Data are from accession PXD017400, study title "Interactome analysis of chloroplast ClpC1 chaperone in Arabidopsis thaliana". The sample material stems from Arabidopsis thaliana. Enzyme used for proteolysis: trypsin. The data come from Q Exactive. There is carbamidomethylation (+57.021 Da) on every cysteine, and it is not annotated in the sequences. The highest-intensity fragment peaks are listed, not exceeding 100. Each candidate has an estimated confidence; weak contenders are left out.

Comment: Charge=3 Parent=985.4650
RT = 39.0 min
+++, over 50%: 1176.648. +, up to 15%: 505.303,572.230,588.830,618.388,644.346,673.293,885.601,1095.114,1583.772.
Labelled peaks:
- y5, 505.303
- y12^2+, 588.830
- y6, 618.388
- y13-NH3^2+, 644.346
- y12, 1176.648
Possible peptides:
* DQPSWSNPDM[+15.9949]VVDYQPSSSSLITIGSK (prob. 60%)
* something unlisted (prob. 40%)
Measured neutral mass: 2953.373 Da